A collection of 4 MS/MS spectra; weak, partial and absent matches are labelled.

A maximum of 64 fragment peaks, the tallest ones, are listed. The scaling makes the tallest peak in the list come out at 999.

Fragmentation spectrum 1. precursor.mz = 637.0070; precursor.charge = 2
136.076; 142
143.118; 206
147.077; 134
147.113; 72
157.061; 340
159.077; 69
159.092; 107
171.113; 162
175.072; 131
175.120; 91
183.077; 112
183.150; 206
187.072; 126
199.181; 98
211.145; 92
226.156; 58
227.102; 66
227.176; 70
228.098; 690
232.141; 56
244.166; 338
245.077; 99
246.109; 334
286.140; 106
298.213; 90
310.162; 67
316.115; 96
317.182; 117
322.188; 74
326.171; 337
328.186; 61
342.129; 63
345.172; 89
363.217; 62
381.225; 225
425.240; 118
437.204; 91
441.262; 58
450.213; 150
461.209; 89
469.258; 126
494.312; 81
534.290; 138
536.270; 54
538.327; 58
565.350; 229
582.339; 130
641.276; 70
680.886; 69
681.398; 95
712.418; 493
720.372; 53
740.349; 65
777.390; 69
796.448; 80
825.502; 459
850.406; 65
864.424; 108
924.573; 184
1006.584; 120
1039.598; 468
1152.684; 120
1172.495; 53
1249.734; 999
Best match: not identified

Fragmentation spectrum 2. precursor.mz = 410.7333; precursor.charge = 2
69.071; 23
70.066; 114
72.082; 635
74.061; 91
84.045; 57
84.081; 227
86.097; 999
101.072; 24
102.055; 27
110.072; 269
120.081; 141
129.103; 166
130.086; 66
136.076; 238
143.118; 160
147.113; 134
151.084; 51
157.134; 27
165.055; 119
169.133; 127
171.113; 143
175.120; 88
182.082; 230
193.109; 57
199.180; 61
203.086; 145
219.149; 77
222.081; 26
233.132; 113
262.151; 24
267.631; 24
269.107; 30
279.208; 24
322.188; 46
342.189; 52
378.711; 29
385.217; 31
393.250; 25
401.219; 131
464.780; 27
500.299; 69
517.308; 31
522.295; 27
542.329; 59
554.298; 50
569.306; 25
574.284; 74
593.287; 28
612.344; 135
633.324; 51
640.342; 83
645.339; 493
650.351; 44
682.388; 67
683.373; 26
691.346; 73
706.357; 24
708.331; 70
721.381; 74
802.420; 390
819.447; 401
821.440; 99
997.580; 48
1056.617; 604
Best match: VAQEFVK [90%]
Formula: C38H61N9O11
Assignments: 72.082 (Imm-V), 84.045 (Imm-E-H2O), 84.081 (Imm-K-NH3), 101.072 (Imm-Q), 102.055 (Imm-E), 120.081 (Imm-F), 129.103 (y(1)-H2O+), 130.086 (y(1)-NH3+), 143.118 (a(2)+), 147.113 (y(1)+), 171.113 (b(2)+), 393.250 (y(3)+), 522.295 (y(4)+), 633.324 (y(5)-NH3+), 650.351 (y(5)+)

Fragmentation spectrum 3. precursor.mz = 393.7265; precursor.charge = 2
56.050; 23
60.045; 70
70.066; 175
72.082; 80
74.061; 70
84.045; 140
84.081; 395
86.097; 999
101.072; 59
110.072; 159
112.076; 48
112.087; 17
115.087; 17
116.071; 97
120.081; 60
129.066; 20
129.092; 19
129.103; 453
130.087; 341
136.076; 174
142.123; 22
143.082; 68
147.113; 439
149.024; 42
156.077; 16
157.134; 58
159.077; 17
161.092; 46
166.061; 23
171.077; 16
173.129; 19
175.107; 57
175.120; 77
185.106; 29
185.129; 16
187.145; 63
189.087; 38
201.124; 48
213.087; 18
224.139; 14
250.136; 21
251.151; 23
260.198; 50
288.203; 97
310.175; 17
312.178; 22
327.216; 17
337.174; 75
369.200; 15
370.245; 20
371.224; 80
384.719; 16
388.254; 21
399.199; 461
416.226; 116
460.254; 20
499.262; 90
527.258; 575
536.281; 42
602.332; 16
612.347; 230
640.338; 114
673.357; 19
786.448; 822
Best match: unidentified

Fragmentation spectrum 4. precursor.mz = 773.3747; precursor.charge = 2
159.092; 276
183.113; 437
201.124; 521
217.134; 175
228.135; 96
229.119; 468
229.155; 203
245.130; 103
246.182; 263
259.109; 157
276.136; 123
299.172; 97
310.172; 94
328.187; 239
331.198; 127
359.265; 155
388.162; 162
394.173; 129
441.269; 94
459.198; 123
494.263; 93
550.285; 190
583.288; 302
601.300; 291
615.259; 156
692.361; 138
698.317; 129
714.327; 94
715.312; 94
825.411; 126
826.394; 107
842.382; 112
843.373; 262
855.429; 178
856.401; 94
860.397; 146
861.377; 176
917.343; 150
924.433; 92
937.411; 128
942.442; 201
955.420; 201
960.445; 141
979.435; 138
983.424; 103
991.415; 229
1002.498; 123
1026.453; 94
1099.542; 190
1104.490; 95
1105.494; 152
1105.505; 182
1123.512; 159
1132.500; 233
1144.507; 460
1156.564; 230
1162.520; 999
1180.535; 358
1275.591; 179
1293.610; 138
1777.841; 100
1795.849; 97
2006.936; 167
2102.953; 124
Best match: no peptide assigned

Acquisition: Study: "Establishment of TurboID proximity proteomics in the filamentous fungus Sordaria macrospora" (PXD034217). Source species: Sordaria macrospora. Peptides were produced with trypsin as the protease. The data come from Q Exactive HF. Processing: isotope clusters collapsed and converted to charge 1; other peaks left as measured.